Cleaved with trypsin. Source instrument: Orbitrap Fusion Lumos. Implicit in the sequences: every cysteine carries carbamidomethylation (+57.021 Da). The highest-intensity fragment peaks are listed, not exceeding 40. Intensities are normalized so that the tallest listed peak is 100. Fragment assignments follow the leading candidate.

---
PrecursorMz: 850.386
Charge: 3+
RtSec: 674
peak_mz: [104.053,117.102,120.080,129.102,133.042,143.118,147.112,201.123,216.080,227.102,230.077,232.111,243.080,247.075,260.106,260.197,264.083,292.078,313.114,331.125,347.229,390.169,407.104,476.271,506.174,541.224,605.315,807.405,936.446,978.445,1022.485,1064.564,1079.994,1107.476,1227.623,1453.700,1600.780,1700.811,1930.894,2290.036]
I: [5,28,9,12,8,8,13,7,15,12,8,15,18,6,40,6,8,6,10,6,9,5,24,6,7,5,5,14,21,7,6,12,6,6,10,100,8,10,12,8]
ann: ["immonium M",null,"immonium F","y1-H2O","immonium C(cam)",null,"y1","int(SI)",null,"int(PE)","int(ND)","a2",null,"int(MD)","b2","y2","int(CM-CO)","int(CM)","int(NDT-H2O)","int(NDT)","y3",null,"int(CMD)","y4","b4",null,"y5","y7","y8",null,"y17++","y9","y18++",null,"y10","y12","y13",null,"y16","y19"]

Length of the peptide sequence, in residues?
Residues: 21.

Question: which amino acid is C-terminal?
Lysine, i.e. K.

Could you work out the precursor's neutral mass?
By the relation M = (m/z − 1.00728) × 3, M is 2548.136 Da.

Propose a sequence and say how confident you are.
1. VCMDLNDTFPEYKETTEESIK (99%)